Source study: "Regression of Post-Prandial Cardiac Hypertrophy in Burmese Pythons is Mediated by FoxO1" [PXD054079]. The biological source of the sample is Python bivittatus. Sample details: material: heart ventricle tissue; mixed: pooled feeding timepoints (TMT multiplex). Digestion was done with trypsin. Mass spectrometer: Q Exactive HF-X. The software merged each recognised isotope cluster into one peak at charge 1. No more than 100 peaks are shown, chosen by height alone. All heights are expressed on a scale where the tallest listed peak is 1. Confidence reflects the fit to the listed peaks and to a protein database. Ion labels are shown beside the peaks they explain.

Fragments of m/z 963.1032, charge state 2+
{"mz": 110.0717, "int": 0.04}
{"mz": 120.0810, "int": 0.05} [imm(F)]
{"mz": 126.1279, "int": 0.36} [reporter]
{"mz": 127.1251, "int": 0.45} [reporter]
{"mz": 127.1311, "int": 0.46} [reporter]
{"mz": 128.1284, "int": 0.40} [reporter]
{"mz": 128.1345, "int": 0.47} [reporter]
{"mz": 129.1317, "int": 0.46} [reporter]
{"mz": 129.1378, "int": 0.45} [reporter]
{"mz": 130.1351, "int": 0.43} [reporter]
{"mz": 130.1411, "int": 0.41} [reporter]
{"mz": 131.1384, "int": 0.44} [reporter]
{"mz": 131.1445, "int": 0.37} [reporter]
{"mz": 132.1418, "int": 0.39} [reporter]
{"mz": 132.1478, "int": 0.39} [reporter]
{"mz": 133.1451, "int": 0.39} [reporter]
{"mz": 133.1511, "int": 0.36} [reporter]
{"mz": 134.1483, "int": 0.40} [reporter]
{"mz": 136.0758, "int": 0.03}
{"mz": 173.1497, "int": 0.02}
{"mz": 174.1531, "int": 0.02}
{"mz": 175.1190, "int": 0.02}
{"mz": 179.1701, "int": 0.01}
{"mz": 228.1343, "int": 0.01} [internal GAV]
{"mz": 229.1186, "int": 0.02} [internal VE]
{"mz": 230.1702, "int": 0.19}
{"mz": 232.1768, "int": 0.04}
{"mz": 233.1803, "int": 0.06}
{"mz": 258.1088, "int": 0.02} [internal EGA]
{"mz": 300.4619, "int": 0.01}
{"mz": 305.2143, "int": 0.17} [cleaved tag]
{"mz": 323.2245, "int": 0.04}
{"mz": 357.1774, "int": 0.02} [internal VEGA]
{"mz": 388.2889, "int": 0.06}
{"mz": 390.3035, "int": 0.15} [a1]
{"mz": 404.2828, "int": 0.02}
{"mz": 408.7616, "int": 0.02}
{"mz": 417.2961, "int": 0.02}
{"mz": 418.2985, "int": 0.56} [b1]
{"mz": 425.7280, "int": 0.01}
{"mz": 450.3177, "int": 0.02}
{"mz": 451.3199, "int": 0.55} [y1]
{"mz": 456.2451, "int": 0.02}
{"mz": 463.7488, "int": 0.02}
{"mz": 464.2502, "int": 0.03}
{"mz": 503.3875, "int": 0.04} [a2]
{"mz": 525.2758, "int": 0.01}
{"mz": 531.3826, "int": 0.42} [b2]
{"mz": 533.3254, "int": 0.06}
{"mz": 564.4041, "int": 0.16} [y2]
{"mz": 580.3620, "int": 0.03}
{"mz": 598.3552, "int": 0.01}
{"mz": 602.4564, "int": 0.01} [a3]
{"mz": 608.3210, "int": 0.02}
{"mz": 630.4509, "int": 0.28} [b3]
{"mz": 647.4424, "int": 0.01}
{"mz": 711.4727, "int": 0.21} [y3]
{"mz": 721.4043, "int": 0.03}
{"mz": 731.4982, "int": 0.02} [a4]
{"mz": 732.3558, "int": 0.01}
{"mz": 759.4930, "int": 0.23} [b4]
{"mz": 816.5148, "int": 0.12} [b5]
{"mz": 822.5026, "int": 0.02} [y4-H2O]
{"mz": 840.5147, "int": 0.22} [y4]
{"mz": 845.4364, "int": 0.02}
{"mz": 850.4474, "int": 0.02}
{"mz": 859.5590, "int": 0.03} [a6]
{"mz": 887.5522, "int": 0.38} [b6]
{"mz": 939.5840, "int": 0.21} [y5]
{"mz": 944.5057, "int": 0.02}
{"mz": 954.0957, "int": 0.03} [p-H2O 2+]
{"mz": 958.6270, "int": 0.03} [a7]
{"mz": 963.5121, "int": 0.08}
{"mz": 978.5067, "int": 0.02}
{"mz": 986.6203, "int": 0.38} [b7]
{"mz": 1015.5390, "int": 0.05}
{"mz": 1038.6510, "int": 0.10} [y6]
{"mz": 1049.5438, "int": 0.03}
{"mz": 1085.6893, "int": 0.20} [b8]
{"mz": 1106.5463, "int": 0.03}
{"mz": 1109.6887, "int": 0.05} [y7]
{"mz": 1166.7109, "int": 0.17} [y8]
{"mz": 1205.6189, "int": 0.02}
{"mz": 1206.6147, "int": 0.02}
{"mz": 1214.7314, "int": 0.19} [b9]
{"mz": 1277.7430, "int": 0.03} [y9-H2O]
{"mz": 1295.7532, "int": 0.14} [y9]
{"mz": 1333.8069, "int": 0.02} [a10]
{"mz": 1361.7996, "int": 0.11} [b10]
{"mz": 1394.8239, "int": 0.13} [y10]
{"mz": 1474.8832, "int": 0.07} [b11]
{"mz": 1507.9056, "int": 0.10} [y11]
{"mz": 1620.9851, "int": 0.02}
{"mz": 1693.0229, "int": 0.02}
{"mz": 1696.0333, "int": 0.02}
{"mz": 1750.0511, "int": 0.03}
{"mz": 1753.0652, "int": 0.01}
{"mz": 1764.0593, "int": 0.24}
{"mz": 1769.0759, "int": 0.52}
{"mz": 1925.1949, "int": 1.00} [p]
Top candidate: [+304.2071]-LIVEGAVVEFIK[+304.2071] 99%
Precursor mass error: +1.3 ppm
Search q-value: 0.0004
Order taken from the database: none